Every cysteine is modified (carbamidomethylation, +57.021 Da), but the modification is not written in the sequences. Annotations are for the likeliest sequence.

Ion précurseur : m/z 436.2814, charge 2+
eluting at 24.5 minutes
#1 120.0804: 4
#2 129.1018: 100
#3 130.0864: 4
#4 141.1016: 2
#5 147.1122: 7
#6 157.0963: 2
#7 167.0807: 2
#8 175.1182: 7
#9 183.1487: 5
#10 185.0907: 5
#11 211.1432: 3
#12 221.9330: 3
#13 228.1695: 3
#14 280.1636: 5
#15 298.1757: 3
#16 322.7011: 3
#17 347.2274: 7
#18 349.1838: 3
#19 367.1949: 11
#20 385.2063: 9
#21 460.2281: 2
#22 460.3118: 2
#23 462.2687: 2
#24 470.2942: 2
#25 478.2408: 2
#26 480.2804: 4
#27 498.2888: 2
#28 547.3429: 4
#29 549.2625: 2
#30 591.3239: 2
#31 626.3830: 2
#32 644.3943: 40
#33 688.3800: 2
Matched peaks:
y1-H2O 129.1018
y6 644.3943
internal PSIS 385.2063
y1 147.1122
y3 347.2274
y1-NH3 130.0864
y5 547.3429
b2 228.1695
y6++ 322.7011
b6-NH3++ 298.1757
b2-NH3 211.1432
y4 460.3118
y6-H2O 626.3830
internal PSISI 498.2888
Hits:
- VKPSISIK [99%]
Calculated mass: 870.5539 Da
Share of listed intensity explained: 74%
Cleavages seen: 5 of 7
Protein match: Nuclear valosin-containing protein-like (Nvl, Q9DBY8)
Location: 834-841
Measured neutral mass: 870.548 Da

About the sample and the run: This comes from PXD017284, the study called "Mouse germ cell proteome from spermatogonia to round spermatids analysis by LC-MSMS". The sample was prepared from Mus musculus. Recorded for this sample: material: male germ cells; fraction: fraction 5. The digest was prepared with trypsin. Fragmentation: HCD; instrument: Q Exactive HF.